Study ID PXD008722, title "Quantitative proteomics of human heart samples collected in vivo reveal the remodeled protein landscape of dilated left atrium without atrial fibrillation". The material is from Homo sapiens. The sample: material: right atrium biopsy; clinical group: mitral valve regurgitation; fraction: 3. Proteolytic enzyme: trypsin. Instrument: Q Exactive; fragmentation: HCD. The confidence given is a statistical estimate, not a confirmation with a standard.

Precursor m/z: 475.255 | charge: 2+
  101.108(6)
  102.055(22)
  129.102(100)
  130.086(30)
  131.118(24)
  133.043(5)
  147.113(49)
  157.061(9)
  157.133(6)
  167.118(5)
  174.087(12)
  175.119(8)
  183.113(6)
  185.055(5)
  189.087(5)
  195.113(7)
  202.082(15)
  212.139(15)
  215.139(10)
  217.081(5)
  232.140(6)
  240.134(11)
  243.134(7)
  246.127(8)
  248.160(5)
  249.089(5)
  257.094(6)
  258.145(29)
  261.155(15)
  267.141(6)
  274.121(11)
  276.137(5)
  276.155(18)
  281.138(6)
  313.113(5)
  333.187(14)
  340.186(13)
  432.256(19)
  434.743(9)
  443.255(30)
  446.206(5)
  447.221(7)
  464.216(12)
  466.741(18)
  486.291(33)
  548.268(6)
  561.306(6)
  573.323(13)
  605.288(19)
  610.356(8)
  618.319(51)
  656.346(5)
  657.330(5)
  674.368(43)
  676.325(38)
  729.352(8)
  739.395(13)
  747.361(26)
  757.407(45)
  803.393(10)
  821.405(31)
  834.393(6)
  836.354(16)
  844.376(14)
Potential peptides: {"KM(ox)TSPLEK": "99%"}
Chemical formula: C40H72N10O14S; Calculated monoisotopic mass: 948.4950 Da; Matched intensity: 56%; Bonds covered: 7 of 7; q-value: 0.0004; Source protein: NAD-dependent malic enzyme, mitochondrial (ME2, P23368); Protein's organism: Homo sapiens; Measured neutral mass: 948.495 Da; Order taken from the database: none
Ion assignments: 129.102 is y1-H2O+ | 147.113 is y1+ | 757.407 is y7-CH4SO+ | 674.368 is y6+ | 486.291 is y4+ | 821.405 is y7+ | 130.086 is y1-NH3+ | 443.255 is p-CH4SO++ | 258.145 is y2-H2O+ | 102.055 is imm E | 276.155 is y2+ | 466.741 is p-NH3++ | 212.139 is b2-CH4SO+ | 573.323 is y5+ | 739.395 is b7-CH4SO+ | 340.186 is PLE internal | 464.216 is b4+ | 803.393 is b7+ | 610.356 is b6-CH4SO+ | 101.108 is a1+ | 281.138 is b5++ | 656.346 is b6-H2O+ | 276.137 is b2+ | 446.206 is b4-H2O+ | 657.330 is b6-NH3+
Probable second peptide in the scan: NSEGEVTGR (2+, m/z 474.72): 175.119 is y1+ | 202.082 is b2+ | 232.140 is y2+ | 333.187 is y3+ | 432.256 is y4+ | 618.319 is y6+ | 747.361 is y7+ | 834.393 is y8+